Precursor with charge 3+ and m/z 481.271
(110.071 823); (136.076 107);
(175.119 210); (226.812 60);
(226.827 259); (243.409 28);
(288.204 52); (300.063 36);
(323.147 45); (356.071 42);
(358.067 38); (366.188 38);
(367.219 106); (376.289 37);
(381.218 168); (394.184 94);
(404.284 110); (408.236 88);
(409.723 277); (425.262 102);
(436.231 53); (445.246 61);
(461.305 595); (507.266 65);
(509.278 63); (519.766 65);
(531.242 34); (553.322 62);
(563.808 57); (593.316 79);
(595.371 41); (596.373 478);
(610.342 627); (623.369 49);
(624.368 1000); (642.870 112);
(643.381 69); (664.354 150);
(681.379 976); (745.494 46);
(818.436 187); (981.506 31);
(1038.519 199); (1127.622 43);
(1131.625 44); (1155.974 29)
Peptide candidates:
1. [+304.2071]-VGYHAGQHIR [99%]
Modifications: a TMTpro tag on the N-terminus; Chemical formula: C58[13C]7H101N19[15N]2O16; Bonds covered: 9 of 9; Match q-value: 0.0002
Identified fragments:
  175.119 y1 +R
  288.204 y2 +I
  425.262 y3 +H
  553.322 y4 +Q
  610.342 y5 +G
  681.379 y6 +A
  818.436 y7 +H
  409.723 y7^2
  981.506 y8 +Y
  1038.519 y9 +G
  519.766 y9^2
  404.284 b1 +[+304.2071]-V
  461.305 b2 +G
  624.368 b3 +Y
  381.218 b4^2 +H
  445.246 b6^2 +AG
  509.278 b7^2 +Q
  408.236 y3-NH3
  593.316 y5-NH3
  664.354 y6-NH3
  376.289 a1
  596.373 a3
  323.147 internal-GQH
  394.184 internal-HAGQ
  436.231 internal-GQHI
  110.071 imm H
  136.076 imm Y

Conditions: Digestion was done with trypsin. Instrument used: Orbitrap Fusion Lumos.